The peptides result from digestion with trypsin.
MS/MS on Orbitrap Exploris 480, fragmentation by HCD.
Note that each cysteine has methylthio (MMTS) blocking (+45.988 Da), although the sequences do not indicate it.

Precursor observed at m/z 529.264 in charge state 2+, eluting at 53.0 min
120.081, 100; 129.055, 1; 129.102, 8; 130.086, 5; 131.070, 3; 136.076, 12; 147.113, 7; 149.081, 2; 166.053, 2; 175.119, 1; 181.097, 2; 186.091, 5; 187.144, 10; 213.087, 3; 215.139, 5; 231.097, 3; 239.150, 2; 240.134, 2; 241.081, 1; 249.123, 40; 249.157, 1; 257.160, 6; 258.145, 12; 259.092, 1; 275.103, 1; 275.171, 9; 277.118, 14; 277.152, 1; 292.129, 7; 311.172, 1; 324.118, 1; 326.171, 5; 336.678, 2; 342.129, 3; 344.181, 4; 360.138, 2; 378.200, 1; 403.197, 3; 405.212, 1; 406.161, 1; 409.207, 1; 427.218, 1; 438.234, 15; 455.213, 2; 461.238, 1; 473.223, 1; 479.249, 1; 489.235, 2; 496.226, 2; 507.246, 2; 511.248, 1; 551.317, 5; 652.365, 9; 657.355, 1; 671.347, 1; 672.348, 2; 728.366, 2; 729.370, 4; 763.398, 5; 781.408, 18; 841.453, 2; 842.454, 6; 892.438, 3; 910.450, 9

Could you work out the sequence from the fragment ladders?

The precursor at m/z 529.264 with charge 2+ has a neutral mass of 1056.513 Da.

y ladder as read from the C-terminus, with water plus a proton (19.018) as the base:
y1 147.113: +128.095 = K
y2 275.171: +128.058 = Q
y3 438.234: +163.063 = Y
y4 551.317: +113.083 = L/I
y5 652.365: +101.048 = T
y6 781.408: +129.043 = E
y7 910.450: +129.042 = E
From the final y ion to the full peptide (MH+): 147.07 = F

b ions, from the N-terminus, starting at a proton (1.007):
b2 277.118: +276.111 = a gap consistent with E + F
b3 406.161: +129.043 = E

This spectrum was matched to FEETLYQK, which has a computed mass of 1056.513 Da. The mass differences alone cannot distinguish L from I.

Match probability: 99%
Fragment annotation: 147.11 [y1]; 275.17 [y2]; 438.23 [y3]; 551.32 [y4]; 652.37 [y5]; 781.41 [y6]; 910.45 [y7]; 277.12 [b2]; 406.16 [b3]; 129.10 [y1-H2O]; 130.09 [y1-NH3]; 257.16 [y2-H2O]; 258.15 [y2-NH3]; 763.40 [y6-H2O]; 892.44 [y7-H2O]; 249.12 [a2]; 187.14 [int. TL-CO]; 213.09 [int. ET-H2O]; 215.14 [int. TL]; 231.10 [int. ET]; 241.08 [int. EE-H2O]; 249.16 [int. LY-CO]; 259.09 [int. EE]; 277.15 [int. LY]; 292.13 [int. YQ]; 326.17 [int. ETL-H2O]; 342.13 [int. EET-H2O]; 344.18 [int. ETL]; 360.14 [int. EET]; 378.20 [int. TLY]; 405.21 [int. LYQ]; 473.22 [int. EETL]; 507.25 [int. ETLY]; 120.08 [imm. F]; 136.08 [imm. Y]